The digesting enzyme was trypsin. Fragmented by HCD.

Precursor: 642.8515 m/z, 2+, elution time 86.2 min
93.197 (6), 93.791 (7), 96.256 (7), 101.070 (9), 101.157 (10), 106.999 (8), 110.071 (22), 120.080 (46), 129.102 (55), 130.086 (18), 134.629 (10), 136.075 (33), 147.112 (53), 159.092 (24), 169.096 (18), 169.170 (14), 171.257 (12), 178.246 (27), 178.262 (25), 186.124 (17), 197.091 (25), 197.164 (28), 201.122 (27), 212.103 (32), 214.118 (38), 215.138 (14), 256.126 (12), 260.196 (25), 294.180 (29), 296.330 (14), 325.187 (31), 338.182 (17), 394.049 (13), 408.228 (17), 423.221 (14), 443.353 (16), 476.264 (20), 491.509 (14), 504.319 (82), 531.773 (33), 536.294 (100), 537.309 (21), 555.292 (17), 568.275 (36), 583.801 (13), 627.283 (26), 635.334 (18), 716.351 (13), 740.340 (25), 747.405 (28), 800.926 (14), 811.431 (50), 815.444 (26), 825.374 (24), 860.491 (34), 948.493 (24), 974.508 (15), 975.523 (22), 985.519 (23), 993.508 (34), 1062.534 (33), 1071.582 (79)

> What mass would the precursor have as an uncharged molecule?
1283.688 Da, i.e. (m/z − 1.00728) × 2.

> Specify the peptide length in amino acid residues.
The peptide has 11 residues.

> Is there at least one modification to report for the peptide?
None.

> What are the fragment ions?
147.112 → y1
260.196 → y2
504.319 → y4
747.405 → y6
860.491 → y7
1071.582 → y9
536.294 → y9²⁺
214.118 → b2
129.102 → y1-H2O
130.086 → y1-NH3
197.091 → b2-NH3
186.124 → a2
325.187 → int. PNL
568.275 → int. PNLQD
101.070 → imm(Q)
120.080 → imm(F)

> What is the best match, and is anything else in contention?
* VNPNLQDPFLK: 0.99